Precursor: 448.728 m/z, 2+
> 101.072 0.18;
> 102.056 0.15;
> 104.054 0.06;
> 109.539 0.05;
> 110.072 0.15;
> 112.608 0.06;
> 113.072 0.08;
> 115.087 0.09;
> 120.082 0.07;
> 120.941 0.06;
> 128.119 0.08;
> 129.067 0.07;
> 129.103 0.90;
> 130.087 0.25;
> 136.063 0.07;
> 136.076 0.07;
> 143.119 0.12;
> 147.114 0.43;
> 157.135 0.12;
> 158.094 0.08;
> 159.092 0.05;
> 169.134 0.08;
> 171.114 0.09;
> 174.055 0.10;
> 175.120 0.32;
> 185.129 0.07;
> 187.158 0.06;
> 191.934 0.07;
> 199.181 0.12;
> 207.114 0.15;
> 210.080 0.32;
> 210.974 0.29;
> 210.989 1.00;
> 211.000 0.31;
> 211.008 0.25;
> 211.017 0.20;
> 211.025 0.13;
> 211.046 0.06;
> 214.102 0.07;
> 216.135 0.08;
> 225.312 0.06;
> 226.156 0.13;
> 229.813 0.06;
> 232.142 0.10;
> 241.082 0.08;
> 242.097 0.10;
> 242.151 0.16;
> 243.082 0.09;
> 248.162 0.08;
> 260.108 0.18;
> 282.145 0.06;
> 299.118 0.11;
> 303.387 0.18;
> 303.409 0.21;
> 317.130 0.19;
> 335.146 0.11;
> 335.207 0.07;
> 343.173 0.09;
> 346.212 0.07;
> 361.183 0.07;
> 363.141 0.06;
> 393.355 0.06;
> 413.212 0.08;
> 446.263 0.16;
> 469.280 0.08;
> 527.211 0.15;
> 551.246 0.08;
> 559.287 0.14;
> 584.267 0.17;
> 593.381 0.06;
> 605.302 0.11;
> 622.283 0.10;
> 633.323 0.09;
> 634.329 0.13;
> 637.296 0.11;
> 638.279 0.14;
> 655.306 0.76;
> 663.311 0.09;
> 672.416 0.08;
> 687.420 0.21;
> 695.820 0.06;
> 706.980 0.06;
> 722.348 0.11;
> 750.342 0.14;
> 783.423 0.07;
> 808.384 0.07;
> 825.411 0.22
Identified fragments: 101.072 [a2+]; 129.067 [b2+]; 129.103 [y1-H2O+]; 130.087 [y1-NH3+]; 147.114 [y1+]; 242.151 [b3+]; 346.212 [y3+]; 413.212 [y8++]; 551.246 [b6+]; 584.267 [y5+]; 622.283 [b7+]; 637.296 [y6-H2O+]; 638.279 [y6-NH3+]; 655.306 [y6+]; 722.348 [a8+]; 750.342 [b8+]; 808.384 [y8-NH3+]; 825.411 [y8+]
Proposed sequence: AGIASEAQK plus a sodium ion in place of a proton (+21.982 Da), site not determined
How sure: 90%
Protein match: Aconitate hydratase, mitochondrial (mAcon1, Q9VIE8) | Position in protein: 320-328 | Organism: Drosophila melanogaster

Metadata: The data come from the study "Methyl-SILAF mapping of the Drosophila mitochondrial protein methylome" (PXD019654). Species: Drosophila melanogaster. The proteins underwent trypsin digestion. Fragmentation type: HCD.